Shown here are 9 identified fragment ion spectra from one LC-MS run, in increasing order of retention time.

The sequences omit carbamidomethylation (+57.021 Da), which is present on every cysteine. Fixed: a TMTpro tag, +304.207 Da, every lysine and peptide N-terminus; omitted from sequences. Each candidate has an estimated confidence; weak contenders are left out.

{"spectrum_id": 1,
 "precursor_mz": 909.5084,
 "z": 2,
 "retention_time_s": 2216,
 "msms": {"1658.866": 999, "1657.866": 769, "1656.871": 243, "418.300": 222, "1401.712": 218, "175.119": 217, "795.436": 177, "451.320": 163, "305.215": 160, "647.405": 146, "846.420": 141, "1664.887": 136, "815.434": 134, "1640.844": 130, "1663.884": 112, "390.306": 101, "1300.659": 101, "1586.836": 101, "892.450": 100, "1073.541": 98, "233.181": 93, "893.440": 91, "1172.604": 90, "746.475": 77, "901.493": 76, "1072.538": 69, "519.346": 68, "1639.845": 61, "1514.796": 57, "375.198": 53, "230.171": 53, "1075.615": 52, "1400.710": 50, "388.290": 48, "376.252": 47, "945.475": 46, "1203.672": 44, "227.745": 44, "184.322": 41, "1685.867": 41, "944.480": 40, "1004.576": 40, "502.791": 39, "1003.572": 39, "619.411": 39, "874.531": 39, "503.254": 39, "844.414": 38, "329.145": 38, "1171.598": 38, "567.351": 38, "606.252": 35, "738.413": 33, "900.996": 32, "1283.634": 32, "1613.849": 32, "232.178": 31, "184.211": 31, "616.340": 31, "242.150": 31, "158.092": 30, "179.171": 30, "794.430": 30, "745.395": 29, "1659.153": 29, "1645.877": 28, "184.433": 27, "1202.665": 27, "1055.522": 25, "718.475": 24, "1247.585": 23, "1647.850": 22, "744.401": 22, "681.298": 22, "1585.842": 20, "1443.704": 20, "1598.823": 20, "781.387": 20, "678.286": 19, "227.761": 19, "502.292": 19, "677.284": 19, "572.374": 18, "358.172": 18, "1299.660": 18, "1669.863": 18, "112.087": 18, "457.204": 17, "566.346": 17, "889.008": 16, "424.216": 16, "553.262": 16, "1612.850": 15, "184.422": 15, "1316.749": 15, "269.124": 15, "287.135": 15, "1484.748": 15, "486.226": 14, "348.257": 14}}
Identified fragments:
y1 +R: 175.12
y3 +AE: 375.20
y4 +Q: 503.25
y5 +L: 616.34
y6 +Q: 744.40
y7 +A: 815.43
y8 +E: 944.48
y9 +Q: 1072.54
y10 +V: 1171.60
y11 +Q: 1299.66
y12 +T: 1400.71
b1 +L: 418.30
b2 +T: 519.35
b3 +Q: 647.41
b4 +V: 746.48
b5 +Q: 874.53
b6 +E: 1003.57
b8 +AQ: 1202.67
y1-NH3: 158.09
y2-NH3: 287.14
y3-NH3: 358.17
y4-NH3: 486.23
y9-NH3: 1055.52
a1: 390.31
a3: 619.41
a4: 718.48
p-NH3++: 901.00
int QEA: 329.15
int QEAQ: 457.20
immonium R-NH3: 112.09
cleaved tag: 305.22
y8 iso1: 945.48
b6 iso1: 1004.58
Best match: LTQVQEAQLQAER - 99%

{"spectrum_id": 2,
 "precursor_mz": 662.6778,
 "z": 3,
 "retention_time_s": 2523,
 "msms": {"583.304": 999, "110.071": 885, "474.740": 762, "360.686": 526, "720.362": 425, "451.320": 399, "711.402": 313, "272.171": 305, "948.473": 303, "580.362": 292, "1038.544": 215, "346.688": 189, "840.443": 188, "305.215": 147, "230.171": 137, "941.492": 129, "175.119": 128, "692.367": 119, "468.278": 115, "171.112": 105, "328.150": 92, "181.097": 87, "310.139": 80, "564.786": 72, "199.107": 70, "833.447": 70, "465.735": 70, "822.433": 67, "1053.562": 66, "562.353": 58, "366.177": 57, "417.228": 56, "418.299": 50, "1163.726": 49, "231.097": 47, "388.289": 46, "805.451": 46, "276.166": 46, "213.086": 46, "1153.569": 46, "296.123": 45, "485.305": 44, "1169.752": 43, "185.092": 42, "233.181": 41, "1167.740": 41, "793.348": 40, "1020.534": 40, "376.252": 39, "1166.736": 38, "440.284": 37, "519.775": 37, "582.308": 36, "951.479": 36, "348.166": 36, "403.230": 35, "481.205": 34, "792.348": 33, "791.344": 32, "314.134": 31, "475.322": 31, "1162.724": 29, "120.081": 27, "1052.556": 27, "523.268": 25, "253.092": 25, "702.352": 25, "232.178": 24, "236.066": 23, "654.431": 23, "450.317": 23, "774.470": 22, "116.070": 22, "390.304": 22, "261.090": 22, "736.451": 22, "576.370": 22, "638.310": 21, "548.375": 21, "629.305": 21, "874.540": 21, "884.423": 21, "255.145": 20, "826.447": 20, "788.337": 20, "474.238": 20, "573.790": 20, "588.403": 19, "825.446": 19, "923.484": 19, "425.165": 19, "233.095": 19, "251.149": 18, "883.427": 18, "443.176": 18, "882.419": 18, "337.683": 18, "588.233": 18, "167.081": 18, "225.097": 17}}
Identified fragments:
y1 +K: 451.32
y2 +E: 580.36
y3 +M: 711.40
y4 +E: 840.44
y5 +T: 941.49
y6 +P: 1038.54
y6++: 519.78
y7 +D: 1153.57
b1 +Y: 468.28
b2 +D: 583.30
b3 +H: 720.36
b3++: 360.69
b4 +L: 833.45
b4++: 417.23
b5 +D: 948.47
b5++: 474.74
b6++ +P: 523.27
b7++ +T: 573.79
b8++ +E: 638.31
y2-H2O: 562.35
y4-H2O: 822.43
y5-H2O: 923.48
y6-H2O: 1020.53
b5-H2O++: 465.74
b7-H2O++: 564.79
b8-H2O++: 629.31
a1: 440.28
a3: 692.37
a4: 805.45
int PT-CO: 171.11
int PT-H2O: 181.10
int DP-CO: 185.09
int PT: 199.11
int DP: 213.09
int DH-CO: 225.10
int TE: 231.10
int EM-CO: 233.10
int HL: 251.15
int DH: 253.09
int EM: 261.09
int DPT-H2O: 296.12
int PTE-H2O: 310.14
int DPT: 314.13
int PTE: 328.15
int DHL: 366.18
int DPTE: 443.18
int DHLD: 481.21
int PTEME: 588.23
immonium H: 110.07
cleaved tag: 305.22
Best match: YDHLDPTEMEK - 99%

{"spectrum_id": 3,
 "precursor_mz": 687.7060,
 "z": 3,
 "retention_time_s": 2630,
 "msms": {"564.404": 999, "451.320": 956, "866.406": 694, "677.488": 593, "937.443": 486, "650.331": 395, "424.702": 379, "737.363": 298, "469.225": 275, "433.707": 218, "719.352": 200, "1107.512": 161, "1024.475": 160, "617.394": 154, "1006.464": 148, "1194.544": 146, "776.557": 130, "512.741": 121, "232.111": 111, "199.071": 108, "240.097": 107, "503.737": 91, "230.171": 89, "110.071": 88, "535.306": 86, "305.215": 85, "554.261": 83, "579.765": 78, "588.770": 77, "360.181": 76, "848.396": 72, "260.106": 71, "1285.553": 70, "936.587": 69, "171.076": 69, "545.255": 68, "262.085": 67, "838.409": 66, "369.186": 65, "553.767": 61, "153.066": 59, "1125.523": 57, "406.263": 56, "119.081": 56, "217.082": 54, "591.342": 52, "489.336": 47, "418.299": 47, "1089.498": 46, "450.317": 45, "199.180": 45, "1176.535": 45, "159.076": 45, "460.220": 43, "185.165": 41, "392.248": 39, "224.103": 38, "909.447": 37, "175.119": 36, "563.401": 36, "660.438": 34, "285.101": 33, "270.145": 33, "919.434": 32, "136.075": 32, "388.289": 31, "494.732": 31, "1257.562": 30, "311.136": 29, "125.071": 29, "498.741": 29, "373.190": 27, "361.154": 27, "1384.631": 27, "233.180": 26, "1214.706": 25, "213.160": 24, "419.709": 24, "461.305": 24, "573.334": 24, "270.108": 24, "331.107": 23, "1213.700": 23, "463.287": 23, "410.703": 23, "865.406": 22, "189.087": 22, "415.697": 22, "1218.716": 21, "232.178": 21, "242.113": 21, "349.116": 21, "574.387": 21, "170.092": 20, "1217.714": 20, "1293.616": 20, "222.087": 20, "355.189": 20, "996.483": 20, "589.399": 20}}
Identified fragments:
y1 +K: 451.32
y2 +I: 564.40
y3 +I: 677.49
y4 +V: 776.56
y5 +C: 936.59
b1 +T: 406.26
b2 +E: 535.31
b3 +D: 650.33
b4 +S: 737.36
b5 +E: 866.41
b6 +A: 937.44
b7 +S: 1024.48
b8 +T: 1125.52
b9 +C: 1285.55
b10 +V: 1384.63
b4-H2O: 719.35
b5-H2O: 848.40
b6-H2O: 919.43
b7-H2O: 1006.46
b8-H2O: 1107.51
a5: 838.41
a6: 909.45
a7: 996.48
a9: 1257.56
int AS: 159.08
int ST-H2O: 171.08
int VI-CO: 185.17
int ST: 189.09
int SE-H2O: 199.07
int VI: 213.16
int SE: 217.08
int CV-CO: 232.11
int CV: 260.11
int TC: 262.09
int STC-H2O: 331.11
int STC: 349.12
int TCV: 361.15
int CVI: 373.19
cleaved tag: 305.22
Best match: TEDSEASTCVIIK - 99%

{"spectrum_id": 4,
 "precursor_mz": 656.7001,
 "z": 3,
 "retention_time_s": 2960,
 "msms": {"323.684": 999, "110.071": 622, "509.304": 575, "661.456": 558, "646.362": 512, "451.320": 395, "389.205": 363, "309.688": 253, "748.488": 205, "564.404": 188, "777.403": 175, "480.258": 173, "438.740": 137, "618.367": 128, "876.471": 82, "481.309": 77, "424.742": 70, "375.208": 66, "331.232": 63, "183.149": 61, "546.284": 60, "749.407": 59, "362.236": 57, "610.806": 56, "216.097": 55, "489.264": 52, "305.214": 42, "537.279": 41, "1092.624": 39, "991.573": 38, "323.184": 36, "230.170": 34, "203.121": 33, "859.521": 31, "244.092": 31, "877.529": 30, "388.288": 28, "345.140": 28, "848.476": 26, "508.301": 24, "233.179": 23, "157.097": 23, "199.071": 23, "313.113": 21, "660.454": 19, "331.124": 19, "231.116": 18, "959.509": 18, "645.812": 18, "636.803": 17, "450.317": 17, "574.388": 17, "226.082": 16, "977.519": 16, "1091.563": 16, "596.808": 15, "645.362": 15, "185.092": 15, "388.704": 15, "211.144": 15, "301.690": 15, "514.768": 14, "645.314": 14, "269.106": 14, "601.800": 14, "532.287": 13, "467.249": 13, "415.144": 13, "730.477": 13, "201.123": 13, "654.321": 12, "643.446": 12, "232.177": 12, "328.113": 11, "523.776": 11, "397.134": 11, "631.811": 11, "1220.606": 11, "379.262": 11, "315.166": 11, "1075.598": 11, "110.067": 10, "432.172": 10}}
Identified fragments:
y1 +K: 451.32
y2 +L: 564.40
y3 +P: 661.46
y3++: 331.23
y4 +S: 748.49
y5 +E: 877.53
y6 +N: 991.57
y7 +T: 1092.62
b1 +G: 362.24
b2 +F: 509.30
b3 +H: 646.36
b3++: 323.68
b4 +M: 777.40
b4++: 389.21
b5 +V: 876.47
b5++: 438.74
b6 +T: 977.52
b6++: 489.26
b7 +N: 1091.56
b7++: 546.28
b8 +E: 1220.61
b8++: 610.81
b9++ +S: 654.32
y3-H2O: 643.45
y4-H2O: 730.48
y5-H2O: 859.52
y7-NH3: 1075.60
b6-H2O: 959.51
b6-H2O++: 480.26
b7-H2O++: 537.28
b8-H2O++: 601.80
b9-H2O++: 645.31
b9-NH3++: 645.81
a2: 481.31
a3: 618.37
a4: 749.41
a5: 848.48
int SP-CO: 157.10
int PL-CO: 183.15
int SP: 185.09
int VT: 201.12
int MV-CO: 203.12
int PL: 211.14
int TN: 216.10
int NE-H2O: 226.08
int MV: 231.12
int NE: 244.09
int HM: 269.11
int NES-H2O: 313.11
int VTN: 315.17
int NES: 331.12
int TNE: 345.14
int TNES: 432.17
immonium H: 110.07
cleaved tag: 305.21
Best match: GFHMVTNESPLK - 99%

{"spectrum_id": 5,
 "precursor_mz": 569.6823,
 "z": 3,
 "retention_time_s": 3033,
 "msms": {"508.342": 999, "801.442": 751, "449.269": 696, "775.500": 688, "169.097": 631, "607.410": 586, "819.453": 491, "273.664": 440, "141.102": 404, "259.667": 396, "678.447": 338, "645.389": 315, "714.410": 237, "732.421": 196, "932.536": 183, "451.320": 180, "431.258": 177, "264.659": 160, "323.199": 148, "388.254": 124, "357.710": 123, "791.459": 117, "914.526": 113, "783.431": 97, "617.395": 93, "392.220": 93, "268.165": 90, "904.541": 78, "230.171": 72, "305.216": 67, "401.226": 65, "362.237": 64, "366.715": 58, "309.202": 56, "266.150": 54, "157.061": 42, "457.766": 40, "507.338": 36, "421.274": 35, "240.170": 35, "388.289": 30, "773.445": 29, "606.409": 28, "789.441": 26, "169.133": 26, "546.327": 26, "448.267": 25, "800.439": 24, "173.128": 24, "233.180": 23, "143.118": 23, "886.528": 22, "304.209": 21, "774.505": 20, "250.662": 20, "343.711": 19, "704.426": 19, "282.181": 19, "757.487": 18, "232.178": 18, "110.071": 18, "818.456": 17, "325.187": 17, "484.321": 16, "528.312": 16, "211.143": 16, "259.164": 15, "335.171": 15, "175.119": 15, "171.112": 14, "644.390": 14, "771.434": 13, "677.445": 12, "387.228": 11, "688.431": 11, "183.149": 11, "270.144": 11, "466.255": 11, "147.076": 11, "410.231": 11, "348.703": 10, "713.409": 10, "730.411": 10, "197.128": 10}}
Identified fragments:
y1 +K: 451.32
y2 +G: 508.34
y3 +V: 607.41
y3++: 304.21
y4 +A: 678.45
y5 +P: 775.50
y5++: 388.25
b1 +G: 362.24
b2 +S: 449.27
b4 +PV: 645.39
b5 +S: 732.42
b6 +S: 819.45
b7 +L: 932.54
b2-H2O: 431.26
b3-H2O: 528.31
b5-H2O: 714.41
b6-H2O: 801.44
b7-H2O: 914.53
a2: 421.27
a4: 617.40
a5: 704.43
a6: 791.46
a7: 904.54
int PA-CO: 141.10
int AV-CO: 143.12
int PA: 169.10
int PV-CO: 169.13
int AV: 171.11
int LP-CO: 183.15
int PV: 197.13
int LP: 211.14
int PAV: 268.17
int LPA: 282.18
int PAVG: 325.19
cleaved tag: 305.22
Best match: GSPVSSLPAVGK - 99%

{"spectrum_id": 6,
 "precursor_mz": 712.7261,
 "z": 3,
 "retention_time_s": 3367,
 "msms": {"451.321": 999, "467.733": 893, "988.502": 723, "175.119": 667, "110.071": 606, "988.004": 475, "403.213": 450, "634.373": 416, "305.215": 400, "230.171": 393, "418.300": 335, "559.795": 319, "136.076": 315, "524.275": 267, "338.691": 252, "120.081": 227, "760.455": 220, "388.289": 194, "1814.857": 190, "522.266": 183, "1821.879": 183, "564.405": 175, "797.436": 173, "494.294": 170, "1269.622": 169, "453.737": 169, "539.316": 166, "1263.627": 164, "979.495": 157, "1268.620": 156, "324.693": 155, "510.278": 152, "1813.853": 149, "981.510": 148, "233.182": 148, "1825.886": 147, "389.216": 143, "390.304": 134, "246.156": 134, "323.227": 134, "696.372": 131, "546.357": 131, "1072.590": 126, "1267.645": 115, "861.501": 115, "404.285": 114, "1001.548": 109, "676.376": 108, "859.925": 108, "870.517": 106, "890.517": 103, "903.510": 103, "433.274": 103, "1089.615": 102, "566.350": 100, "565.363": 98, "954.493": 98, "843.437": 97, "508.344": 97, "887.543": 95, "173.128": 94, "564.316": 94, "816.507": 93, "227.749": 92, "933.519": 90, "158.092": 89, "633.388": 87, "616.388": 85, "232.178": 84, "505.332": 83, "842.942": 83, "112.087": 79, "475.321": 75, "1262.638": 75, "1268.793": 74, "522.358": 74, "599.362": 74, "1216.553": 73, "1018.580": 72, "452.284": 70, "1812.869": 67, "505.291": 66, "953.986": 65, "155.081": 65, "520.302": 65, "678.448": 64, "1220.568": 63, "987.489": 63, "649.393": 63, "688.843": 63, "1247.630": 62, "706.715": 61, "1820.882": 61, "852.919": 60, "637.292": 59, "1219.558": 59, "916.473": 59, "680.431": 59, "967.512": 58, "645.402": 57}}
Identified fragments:
y1 +R: 175.12
y5: 616.39
y7 +TV: 816.51
y8 +A: 887.54
y9 +M: 1018.58
y10 +A: 1089.62
y15++: 842.94
b1 +F: 452.28
b2 +S: 539.32
b3 +H: 676.38
b3++: 338.69
b4++ +E: 403.21
b5++ +E: 467.73
b6++ +I: 524.28
b7++ +A: 559.80
y1-NH3: 158.09
y5-NH3: 599.36
y8-NH3: 870.52
y9-NH3: 1001.55
y10-NH3: 1072.59
p-H2O+++: 706.72
immonium H: 110.07
immonium R-NH3: 112.09
immonium F: 120.08
cleaved tag: 305.22
y15++ iso1: 843.44
Best match: FSHEEIAMATVTALRR - 99%

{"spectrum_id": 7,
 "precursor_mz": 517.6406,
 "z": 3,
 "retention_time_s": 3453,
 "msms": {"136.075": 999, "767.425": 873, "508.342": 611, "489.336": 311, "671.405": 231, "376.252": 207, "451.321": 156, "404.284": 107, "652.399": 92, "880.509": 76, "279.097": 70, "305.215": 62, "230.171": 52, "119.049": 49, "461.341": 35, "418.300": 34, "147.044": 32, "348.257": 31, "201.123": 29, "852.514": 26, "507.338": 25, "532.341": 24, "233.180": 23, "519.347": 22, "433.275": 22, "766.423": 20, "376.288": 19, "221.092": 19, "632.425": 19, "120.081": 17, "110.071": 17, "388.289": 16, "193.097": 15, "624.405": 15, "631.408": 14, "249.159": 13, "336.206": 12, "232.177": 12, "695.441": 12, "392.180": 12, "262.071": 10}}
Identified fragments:
y1 +K: 451.32
y2 +G: 508.34
y3 +Y: 671.41
y3++: 336.21
b1 +A: 376.25
b2 +I: 489.34
b3 +Y: 652.40
b4 +D: 767.43
b5 +I: 880.51
a1: 348.26
a2: 461.34
a3: 624.41
a5: 852.51
int YG-CO: 193.10
int YG: 221.09
int YD: 279.10
int IYD: 392.18
immonium Y: 136.08
cleaved tag: 305.22
Best match: AIYDIYGK - 99%

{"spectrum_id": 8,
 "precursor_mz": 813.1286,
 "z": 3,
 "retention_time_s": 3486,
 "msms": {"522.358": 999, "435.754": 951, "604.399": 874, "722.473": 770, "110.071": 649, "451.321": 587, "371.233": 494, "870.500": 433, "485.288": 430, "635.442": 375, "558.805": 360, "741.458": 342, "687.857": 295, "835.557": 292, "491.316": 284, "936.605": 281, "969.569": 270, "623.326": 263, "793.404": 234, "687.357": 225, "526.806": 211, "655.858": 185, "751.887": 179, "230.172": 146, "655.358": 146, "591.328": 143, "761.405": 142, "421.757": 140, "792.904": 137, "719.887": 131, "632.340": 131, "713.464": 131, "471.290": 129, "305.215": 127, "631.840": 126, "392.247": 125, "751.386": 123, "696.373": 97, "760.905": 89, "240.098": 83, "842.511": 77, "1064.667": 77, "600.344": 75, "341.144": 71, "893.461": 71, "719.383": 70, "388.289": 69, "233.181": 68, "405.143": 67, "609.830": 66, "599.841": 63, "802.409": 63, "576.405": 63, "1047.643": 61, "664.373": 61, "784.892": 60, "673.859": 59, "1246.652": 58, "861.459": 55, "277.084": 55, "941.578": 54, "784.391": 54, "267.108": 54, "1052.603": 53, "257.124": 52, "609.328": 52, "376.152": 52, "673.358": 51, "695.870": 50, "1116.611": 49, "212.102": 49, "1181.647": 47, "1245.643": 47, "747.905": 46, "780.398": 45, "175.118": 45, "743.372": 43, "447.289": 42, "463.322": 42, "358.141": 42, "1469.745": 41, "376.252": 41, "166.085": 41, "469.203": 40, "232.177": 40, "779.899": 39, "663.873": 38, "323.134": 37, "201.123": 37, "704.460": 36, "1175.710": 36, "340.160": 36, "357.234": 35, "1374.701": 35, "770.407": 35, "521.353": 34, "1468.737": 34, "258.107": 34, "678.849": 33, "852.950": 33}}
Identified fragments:
y1 +K: 451.32
y2 +A: 522.36
y3 +I: 635.44
y4 +S: 722.47
y5 +L: 835.56
y6 +T: 936.61
y7 +Q: 1064.67
b1 +S: 392.25
b2 +V: 491.32
b3 +L: 604.40
b4 +H: 741.46
b4++: 371.23
b5 +E: 870.50
b5++: 435.75
b6 +V: 969.57
b6++: 485.29
b7 +M[Oxidation]: 1116.61
b7++: 558.81
b8 +E: 1245.64
b8++: 623.33
b9++ +Q: 687.36
b10++ +Q: 751.39
y4-H2O: 704.46
y7-NH3: 1047.64
b7-CH4SO: 1052.60
b8-CH4SO: 1181.65
b9-NH3++: 678.85
b11-H2O++: 792.90
b11-NH3++: 793.40
b13-NH3++: 893.46
a2: 463.32
a3: 576.41
a4: 713.46
a5: 842.51
a6: 941.58
int LS: 201.12
int EQ-H2O: 240.10
int QQ: 257.12
int EQ: 258.11
int HE: 267.11
int M[Oxidation]E: 277.08
int EVM[Oxidation]-H2O: 358.14
int EVM[Oxidation]: 376.15
int M[Oxidation]EQ: 405.14
immonium H: 110.07
cleaved tag: 305.22
b9++ iso1: 687.86
b10++ iso1: 751.89
b8 iso1: 1246.65
Best match: SVLHEVM[Oxidation]EQQTLSIAK - 99%

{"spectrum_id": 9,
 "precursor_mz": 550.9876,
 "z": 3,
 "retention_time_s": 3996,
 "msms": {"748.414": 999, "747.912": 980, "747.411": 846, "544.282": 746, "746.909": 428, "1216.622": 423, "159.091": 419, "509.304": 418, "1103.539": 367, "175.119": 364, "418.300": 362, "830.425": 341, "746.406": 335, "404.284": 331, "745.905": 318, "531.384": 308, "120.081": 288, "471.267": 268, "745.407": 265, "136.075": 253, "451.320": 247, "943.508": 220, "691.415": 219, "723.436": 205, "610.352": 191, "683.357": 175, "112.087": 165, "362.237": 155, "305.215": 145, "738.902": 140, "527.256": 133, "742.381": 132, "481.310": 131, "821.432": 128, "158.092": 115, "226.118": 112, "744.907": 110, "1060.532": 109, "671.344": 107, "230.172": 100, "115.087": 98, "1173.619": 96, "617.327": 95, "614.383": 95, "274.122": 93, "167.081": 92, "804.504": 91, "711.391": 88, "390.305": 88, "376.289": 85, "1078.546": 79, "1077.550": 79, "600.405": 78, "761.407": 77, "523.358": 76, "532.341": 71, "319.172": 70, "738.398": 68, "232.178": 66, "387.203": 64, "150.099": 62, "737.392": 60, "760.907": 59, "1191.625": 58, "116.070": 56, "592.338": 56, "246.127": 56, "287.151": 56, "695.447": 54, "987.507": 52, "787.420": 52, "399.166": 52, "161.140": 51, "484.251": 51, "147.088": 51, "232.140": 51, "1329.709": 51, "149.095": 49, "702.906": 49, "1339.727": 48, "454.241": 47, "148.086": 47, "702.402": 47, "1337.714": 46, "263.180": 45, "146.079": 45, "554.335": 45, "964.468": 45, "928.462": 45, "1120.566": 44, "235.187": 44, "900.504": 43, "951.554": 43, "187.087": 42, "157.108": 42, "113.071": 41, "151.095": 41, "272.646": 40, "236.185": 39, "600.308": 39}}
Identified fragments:
y1 +R: 175.12
y2 +G: 232.14
y3 +S: 319.17
y5 +PQ: 544.28
y5++: 272.65
y9: 1120.57
y10++ +L: 617.33
b1 +I: 418.30
b2 +L: 531.38
b3 +C: 691.42
b4 +L: 804.50
b5 +F: 951.55
b6++ +R: 554.34
y1-H2O: 157.11
y1-NH3: 158.09
y5-NH3: 527.26
y6-NH3: 683.36
y7-NH3: 830.43
y8-NH3: 943.51
y9-NH3: 1103.54
y10-NH3: 1216.62
a1: 390.31
int LCL: 387.20
immonium R-NH3: 112.09
immonium F: 120.08
cleaved tag: 305.22
Best match: ILCLFRPQSGR - 99%

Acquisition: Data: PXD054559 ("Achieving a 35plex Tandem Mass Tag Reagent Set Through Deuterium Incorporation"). The sample was prepared from Homo sapiens. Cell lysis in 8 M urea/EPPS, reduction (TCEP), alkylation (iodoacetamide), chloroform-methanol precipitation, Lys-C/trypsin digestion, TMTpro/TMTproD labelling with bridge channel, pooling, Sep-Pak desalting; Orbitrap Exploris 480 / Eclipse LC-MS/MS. Recorded for this sample: material: cells. Digest: trypsin. MS2 fragmentation method: HCD.